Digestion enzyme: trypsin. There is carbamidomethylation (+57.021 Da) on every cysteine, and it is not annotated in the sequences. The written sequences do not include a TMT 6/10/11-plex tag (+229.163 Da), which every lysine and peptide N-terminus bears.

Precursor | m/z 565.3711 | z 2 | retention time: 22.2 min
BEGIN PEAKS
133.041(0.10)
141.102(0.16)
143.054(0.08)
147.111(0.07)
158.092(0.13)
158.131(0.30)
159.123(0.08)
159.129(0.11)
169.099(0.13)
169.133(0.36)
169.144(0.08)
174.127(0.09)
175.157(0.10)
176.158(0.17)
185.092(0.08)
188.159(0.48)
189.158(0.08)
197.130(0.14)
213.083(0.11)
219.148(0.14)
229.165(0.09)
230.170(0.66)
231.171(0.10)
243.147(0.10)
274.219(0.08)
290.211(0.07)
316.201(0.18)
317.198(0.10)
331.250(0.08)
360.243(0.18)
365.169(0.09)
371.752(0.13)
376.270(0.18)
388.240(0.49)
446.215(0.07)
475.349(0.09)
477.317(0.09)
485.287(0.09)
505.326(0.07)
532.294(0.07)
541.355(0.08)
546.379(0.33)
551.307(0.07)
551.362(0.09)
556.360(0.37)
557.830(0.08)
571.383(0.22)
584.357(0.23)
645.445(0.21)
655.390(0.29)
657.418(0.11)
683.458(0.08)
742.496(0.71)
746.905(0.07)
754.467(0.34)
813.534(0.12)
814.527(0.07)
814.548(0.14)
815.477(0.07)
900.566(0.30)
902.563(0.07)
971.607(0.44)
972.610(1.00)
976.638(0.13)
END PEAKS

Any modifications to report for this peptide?
No modification to report.

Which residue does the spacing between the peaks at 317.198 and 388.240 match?
Gap 71.042: alanine (A), residue mass 71.037.

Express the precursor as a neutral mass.
Neutral mass: 1128.728 Da; formula: (m/z − 1.00728) × 2.

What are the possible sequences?
SAPVAVK (high)

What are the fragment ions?
230.170 intact tag, 231.171 intact tag isotope, 317.198 b1, 360.243 a2, 371.752 y5++, 376.270 y1, 388.240 b2, 475.349 y2, 485.287 b3, 546.379 y3, 556.360 prec-H2O++, 584.357 b4, 645.445 y4, 655.390 b5, 742.496 y5, 754.467 b6, 813.534 y6

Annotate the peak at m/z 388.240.
The ion b2 accounts for m/z 388.240: the first 2 residues (SA), charge 1+.

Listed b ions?
b1, b2, b3, b4, b5 and b6.

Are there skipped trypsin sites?
No, none.